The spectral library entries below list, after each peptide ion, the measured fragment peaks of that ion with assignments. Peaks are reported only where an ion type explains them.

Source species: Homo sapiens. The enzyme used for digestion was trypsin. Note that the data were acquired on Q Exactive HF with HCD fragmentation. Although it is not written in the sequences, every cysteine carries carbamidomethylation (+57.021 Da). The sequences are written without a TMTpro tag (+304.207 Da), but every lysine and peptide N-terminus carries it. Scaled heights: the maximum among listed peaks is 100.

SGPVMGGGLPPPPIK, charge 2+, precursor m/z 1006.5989
167.118 2 int PP-CO
195.113 4 int PP
305.215 6 tag ion
308.197 2 int LPP
364.252 2 a1
392.247 17 b1
405.250 2 int LPPP
431.258 1 b2-H2O
449.269 11 b2
451.321 25 y1
502.303 6 int PPPPI
546.322 2 b3
564.406 2 y2
617.395 13 a4
645.390 23 b4
661.458 19 y3
740.498 1 y4-H2O
748.436 3 a5
758.511 75 y4
776.431 17 b5
833.453 6 b6
855.564 52 y5
890.474 7 b7
919.501 3 a8
929.483 1 b8-H2O
947.496 46 b8
952.617 100 y6
1032.585 30 a9
1042.569 2 b9-H2O
1060.580 72 b9
1065.700 1 y7
1157.634 7 b10
1236.767 2 y10
1367.804 1 y11
Confidence: high